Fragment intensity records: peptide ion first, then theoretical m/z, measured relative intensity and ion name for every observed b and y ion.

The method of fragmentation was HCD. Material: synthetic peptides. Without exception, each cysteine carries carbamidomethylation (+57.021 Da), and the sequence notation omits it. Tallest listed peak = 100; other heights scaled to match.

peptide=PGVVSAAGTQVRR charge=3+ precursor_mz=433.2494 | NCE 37
155.08 / 100 = b(2)
175.12 / 91 = y(1)
254.15 / 30 = b(3)
358.71 / 4 = y(6)^2
394.23 / 15 = y(7)^2
429.75 / 15 = y(8)^2
473.26 / 58 = y(9)^2
511.29 / 3 = b(6)
522.80 / 47 = y(10)^2
600.84 / 51 = y(12)^2
639.35 / 3 = b(8)
716.42 / 9 = y(6)
787.45 / 8 = y(7)
858.49 / 4 = y(8)
945.52 / 11 = y(9)
1044.59 / 7 = y(10)

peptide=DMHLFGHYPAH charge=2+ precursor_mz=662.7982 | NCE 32
156.08 / 100 = y(1)
227.11 / 4 = y(2)
324.17 / 20 = y(3)
384.13 / 16 = b(3)
487.23 / 6 = y(4)
497.22 / 7 = b(4)
539.76 / 6 = y(9)^2
828.38 / 6 = y(7)
941.46 / 4 = y(8)
1001.43 / 4 = b(8)
1169.52 / 4 = b(10)

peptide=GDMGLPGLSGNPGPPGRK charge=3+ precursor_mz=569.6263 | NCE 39
147.11 / 26 = y(1)
173.06 / 6 = b(2)
277.67 / 7 = y(5)^2
303.21 / 3 = y(2)
304.10 / 7 = b(3)
306.18 / 3 = y(6)^2
354.71 / 14 = y(7)^2
361.12 / 16 = b(4)
457.29 / 12 = y(4)
474.20 / 4 = b(5)
483.76 / 5 = y(10)^2
554.34 / 26 = y(5)
568.81 / 3 = y(12)^2
611.36 / 21 = y(6)
617.34 / 32 = y(13)^2
708.42 / 100 = y(7)
822.46 / 7 = y(8)
879.48 / 20 = y(9)
966.51 / 28 = y(10)
1079.60 / 6 = y(11)
1136.62 / 13 = y(12)
1233.67 / 2 = y(13)